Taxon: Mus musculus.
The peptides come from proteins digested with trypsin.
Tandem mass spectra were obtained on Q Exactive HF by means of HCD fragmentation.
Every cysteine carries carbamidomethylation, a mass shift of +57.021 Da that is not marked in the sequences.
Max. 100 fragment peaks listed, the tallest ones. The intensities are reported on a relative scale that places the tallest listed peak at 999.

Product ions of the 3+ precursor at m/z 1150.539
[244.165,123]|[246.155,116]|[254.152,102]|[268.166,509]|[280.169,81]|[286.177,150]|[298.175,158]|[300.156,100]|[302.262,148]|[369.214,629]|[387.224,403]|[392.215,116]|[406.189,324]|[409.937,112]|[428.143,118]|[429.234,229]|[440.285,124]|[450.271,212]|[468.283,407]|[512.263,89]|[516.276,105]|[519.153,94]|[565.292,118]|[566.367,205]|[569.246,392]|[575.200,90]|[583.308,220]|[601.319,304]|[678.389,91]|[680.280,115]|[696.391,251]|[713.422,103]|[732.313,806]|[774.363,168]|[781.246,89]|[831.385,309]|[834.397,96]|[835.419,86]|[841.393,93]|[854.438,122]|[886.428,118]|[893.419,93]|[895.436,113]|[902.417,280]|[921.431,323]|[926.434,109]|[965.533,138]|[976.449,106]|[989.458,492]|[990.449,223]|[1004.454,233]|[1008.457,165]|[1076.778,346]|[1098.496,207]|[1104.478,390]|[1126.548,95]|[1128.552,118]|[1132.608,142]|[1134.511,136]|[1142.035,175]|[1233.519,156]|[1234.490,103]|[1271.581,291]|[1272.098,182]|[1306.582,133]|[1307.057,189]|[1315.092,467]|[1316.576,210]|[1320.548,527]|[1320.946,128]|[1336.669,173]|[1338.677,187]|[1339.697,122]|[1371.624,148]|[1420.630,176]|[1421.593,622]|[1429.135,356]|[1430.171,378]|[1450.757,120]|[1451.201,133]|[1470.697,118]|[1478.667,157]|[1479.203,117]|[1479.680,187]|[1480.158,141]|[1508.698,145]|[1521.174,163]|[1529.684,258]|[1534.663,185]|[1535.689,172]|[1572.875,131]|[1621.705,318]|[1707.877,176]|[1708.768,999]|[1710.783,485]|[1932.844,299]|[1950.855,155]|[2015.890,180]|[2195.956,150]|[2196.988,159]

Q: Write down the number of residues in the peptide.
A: Its length is 31 residues.

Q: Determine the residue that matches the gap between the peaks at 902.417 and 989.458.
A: The interval measures 87.041 and matches serine (S), residue mass 87.032.

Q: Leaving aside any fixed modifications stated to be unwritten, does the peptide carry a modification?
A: The answer is yes: oxidation on M14.

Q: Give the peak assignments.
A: 246.155 = y2, 406.189 = y3, 569.246 = y4, 732.313 = y5, 831.385 = y6, 902.417 = y7, 989.458 = y8, 1104.478 = y9, 1233.519 = y10, 1320.548 = y11, 1421.593 = y12, 1534.663 = y13, 1621.705 = y14, 1708.768 = y15, 286.177 = b3, 387.224 = b4, 601.319 = b6, 1932.844 = y17-NH3, 268.166 = b3-H2O, 369.214 = b4-H2O, 468.283 = b5-H2O, 583.308 = b6-H2O, 1336.669 = b13-NH3, 429.234 = internal LTVD

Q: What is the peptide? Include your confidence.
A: ATLTVDKSSSTVYM(ox)QLSSLTSEDSAVYYCAR
Confidence in the match: fairly confident
Also possible: -

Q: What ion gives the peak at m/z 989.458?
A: m/z 989.458 is identified as y8, representing the last 8 residues (SAVYYCAR), charge 1+.

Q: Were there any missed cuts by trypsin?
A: 1 skipped, after K7.